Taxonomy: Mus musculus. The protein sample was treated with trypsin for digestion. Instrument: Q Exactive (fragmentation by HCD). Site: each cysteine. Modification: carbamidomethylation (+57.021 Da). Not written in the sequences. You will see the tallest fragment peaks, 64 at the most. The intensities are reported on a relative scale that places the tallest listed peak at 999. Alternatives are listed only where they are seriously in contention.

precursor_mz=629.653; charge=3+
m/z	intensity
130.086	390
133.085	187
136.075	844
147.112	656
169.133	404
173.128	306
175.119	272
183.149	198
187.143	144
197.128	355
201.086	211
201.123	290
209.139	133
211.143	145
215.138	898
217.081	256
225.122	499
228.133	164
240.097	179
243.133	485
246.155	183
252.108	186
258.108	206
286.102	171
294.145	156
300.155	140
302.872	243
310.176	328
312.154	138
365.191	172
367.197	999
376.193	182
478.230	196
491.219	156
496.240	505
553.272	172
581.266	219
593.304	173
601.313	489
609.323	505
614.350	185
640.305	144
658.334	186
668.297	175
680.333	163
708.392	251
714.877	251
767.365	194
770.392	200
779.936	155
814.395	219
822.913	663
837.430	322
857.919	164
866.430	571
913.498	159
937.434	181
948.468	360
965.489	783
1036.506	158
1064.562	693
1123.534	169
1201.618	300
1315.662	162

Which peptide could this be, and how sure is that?
(ac)-LSSELNHVQEVLEGYK
ID confidence: 85%

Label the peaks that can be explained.
y3 367.20, a2 215.14, imm Y 136.08, y8 965.49, y9 1064.56, y14++ 822.91, y1 147.11, y15++ 866.43, y5 609.32, y4 496.24, b2-H2O 225.12, y10++ 601.31, b2 243.13, y1-NH3 130.09, y8-NH3 948.47, y2 310.18, y7 837.43, y10 1201.62, int(SE) 217.08, y6 708.39, y12++ 714.88, y14-NH3++ 814.40, int(QE) 258.11, y13-H2O++ 770.39, y4-H2O 478.23, int(NH) 252.11, y11++ 658.33, int(QE-H2O) 240.10, int(LNH) 365.19, y15-NH3++ 857.92, int(LN) 228.13, y11 1315.66, int(LEG) 300.16, b3-H2O 312.15

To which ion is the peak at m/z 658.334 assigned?
Peak at m/z 658.334, assigned y11++: the last 11 residues (NHVQEVLEGYK), charge 2+.